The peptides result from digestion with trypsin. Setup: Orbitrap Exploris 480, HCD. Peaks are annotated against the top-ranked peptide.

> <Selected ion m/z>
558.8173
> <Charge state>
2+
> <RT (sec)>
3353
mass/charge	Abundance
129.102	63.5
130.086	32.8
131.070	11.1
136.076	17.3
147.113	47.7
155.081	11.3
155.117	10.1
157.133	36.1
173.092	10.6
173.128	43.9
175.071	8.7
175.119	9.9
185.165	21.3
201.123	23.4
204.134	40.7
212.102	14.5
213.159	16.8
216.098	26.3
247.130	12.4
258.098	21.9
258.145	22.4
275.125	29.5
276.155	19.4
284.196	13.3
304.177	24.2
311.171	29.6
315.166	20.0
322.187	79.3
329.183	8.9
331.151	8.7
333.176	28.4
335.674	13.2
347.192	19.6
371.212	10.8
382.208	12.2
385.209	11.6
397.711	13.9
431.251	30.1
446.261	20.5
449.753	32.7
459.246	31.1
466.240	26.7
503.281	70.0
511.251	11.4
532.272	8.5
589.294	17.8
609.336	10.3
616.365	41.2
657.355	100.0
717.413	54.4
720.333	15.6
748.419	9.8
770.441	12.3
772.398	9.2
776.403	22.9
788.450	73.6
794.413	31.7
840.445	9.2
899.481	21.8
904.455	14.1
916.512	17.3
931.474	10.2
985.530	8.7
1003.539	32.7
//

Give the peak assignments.
mz,ion
147.113,y1
204.134,y2
333.176,y3
446.261,y4
503.281,y5
616.365,y6
717.413,y7
788.450,y8
916.512,y9
1003.539,y10
201.123,b2
329.183,b3
129.102,y1-18
130.086,y1-17
315.166,y3-18
770.441,y8-18
899.481,y9-17
449.753,y9-18^2+
985.530,y10-18
311.171,b3-18
382.208,b4-18
173.128,a2
155.081,int. AT-18
173.092,int. AT
216.098,int. SQ
284.196,int. LGL

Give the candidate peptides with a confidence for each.
LSQATLGLEGK [99%]

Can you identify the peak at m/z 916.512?
m/z: 916.512 | Ion: y9 | Description: the last 9 residues (QATLGLEGK), charge 1+

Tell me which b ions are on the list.
b2 and b3.